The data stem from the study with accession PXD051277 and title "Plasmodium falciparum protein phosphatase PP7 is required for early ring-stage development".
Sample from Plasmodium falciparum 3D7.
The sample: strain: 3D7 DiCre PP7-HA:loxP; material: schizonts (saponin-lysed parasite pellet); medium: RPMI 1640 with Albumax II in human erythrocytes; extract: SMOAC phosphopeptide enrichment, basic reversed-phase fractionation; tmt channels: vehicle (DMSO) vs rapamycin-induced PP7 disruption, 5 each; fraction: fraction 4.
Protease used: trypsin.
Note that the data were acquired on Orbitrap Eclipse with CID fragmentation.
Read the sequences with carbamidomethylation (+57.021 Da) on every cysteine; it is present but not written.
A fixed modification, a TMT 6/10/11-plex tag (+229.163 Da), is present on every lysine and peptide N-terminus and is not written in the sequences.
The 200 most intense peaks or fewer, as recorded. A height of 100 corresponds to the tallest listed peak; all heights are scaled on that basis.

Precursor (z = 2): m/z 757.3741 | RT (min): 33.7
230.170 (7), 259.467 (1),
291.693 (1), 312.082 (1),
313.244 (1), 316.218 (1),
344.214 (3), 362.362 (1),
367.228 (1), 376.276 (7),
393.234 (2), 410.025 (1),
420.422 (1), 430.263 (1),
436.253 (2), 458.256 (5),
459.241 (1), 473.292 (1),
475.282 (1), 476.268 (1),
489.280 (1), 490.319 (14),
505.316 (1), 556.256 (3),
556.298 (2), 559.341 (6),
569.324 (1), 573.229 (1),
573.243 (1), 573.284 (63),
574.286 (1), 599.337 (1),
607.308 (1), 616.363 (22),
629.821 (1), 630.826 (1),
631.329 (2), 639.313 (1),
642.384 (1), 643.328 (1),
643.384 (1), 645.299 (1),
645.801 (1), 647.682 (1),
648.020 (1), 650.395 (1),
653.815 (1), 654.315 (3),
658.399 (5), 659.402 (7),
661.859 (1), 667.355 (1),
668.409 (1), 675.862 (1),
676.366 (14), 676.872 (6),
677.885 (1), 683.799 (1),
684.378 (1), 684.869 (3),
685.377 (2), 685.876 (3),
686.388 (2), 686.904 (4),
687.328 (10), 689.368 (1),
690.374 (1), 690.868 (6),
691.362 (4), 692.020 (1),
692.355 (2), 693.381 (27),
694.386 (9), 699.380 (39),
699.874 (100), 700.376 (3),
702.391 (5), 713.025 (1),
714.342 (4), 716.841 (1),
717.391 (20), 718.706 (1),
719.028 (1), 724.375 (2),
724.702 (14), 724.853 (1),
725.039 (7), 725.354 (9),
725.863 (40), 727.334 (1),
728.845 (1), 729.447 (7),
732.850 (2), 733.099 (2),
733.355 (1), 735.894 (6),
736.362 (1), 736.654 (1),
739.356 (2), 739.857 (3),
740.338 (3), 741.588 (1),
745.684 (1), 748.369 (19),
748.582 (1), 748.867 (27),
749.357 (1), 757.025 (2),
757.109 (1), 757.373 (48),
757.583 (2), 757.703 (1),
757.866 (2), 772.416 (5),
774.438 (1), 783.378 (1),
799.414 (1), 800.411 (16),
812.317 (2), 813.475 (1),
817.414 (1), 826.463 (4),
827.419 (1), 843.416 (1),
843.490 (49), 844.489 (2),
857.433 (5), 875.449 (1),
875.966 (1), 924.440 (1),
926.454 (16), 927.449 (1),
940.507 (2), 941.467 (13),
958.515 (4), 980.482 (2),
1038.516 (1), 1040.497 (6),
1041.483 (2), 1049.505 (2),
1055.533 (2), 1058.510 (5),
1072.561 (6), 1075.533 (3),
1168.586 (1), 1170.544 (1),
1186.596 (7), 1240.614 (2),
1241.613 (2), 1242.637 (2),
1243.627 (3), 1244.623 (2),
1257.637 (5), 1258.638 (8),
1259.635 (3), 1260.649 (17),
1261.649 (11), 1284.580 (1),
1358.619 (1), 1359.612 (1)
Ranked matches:
#1 NNDNIGS[Phospho]NK (99%)
Modifications: phosphorylation on S7; Calculated monoisotopic mass: 1512.7339 Da; Mass error: -0.2 ppm; Backbone bonds with an ion: 8 of 8; Source protein: NE-rich protein (PF3D7_0723800, Q8IBL5); Location: 99-107; Species: Plasmodium falciparum; Order not shown by the fragments: none
Ion assignments:
  376.28 y1 +K
  490.32 y2 +N
  714.34 y4 +GS[Phospho]
  827.42 y5 +I
  941.47 y6 +N
  1170.54 y8 +ND
  344.21 b1 +N
  458.26 b2 +N
  573.28 b3 +D
  687.33 b4 +N
  800.41 b5 +I
  857.43 b6 +G
  473.29 y2-NH3
  559.34 y3-H3PO4
  639.31 y3-H2O
  616.36 y4-H3PO4
  729.45 y5-H3PO4
  843.49 y6-H3PO4
  924.44 y6-NH3
  958.52 y7-H3PO4
  1072.56 y8-H3PO4
  556.26 b3-NH3
  783.38 b5-NH3
  926.45 b7-H3PO4
  1040.50 b8-H3PO4
  316.22 a1
  430.26 a2
  772.42 a5
  748.37 precursor-H2O^2
  748.87 precursor-NH3^2
  757.37 precursor^2
  230.17 cleaved tag
  574.29 b3 isotope
  844.49 y6-H3PO4 isotope
  927.45 b7-H3PO4 isotope